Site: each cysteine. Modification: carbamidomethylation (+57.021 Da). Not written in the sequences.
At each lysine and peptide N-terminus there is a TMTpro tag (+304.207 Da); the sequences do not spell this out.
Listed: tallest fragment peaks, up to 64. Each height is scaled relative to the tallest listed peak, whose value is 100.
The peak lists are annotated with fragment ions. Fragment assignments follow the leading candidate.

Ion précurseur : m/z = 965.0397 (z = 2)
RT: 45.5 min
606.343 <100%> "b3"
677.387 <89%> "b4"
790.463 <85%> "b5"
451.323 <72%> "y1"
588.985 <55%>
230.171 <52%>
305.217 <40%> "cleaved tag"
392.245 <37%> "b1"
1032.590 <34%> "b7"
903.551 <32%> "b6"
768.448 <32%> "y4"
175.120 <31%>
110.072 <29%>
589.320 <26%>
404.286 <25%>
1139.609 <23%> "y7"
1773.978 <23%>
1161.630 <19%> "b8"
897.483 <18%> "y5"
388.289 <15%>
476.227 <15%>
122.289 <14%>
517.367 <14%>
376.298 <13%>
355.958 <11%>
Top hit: SVDAILEESTEK [confident]
PTMs: only the fixed ones | Elemental formula: C71[13C]14H143N15[15N]4O30 | Share of listed intensity explained: 64% | Bonds covered: 8 of 11 | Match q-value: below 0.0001

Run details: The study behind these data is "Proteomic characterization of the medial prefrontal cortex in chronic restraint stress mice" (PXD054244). The analysed material came from Mus musculus. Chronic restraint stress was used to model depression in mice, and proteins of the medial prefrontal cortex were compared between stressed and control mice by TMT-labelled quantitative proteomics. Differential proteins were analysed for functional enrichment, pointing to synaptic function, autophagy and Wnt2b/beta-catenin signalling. Experimental condition: material: medial prefrontal cortex. The proteins were cleaved with trypsin. The mass spectrometer used for acquisition was Orbitrap Fusion Lumos.